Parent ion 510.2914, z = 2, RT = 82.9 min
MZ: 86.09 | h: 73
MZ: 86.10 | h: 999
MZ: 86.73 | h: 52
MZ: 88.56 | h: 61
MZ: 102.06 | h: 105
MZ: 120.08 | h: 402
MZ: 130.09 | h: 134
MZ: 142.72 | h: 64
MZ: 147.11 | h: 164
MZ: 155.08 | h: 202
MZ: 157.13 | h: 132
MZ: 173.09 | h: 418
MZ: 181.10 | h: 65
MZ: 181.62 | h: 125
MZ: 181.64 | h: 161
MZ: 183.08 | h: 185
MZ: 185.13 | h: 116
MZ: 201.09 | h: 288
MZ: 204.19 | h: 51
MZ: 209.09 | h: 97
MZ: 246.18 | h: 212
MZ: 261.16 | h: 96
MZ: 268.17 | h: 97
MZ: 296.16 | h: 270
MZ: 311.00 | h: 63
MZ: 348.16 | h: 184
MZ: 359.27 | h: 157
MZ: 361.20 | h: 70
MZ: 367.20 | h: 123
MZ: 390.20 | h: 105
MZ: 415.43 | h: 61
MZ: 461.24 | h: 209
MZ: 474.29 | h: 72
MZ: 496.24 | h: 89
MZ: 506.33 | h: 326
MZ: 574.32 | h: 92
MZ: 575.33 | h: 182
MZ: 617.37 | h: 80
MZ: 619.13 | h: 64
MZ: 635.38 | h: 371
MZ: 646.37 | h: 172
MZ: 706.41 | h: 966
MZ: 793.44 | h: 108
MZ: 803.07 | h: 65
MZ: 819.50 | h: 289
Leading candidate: EALAEFLVK (weak) / EAIAEFLVK (weak)
Leucine and isoleucine cannot be told apart here.
Measured neutral mass: 1018.568 Da
Fragment matches (best match):
- imm. L/I, 86.10
- a1, 102.06
- imm. F, 120.08
- y1-17, 130.09
- y1, 147.11
- internal-AL-28, 157.13
- a2, 173.09
- b2-18, 183.08
- internal-AL, 185.13
- b2, 201.09
- y2, 246.18
- internal-FL, 261.16
- b3-18, 296.16
- internal-AEF, 348.16
- y3, 359.27
- b4-18, 367.20
- internal-EFL, 390.20
- internal-LAEF, 461.24
- b5-18, 496.24
- y4, 506.33
- y5-18, 617.37
- y5, 635.38
- y6, 706.41
- y7, 819.50

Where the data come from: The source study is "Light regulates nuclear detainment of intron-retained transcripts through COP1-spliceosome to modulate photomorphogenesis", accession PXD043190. Organism of origin: Arabidopsis thaliana. Sample details: genotype: DCS3 overexpression (HA tag); treatment: immunoprecipitation bait DCS3 (HA tag). The digest was prepared with trypsin. These are HCD spectra acquired on Orbitrap Fusion.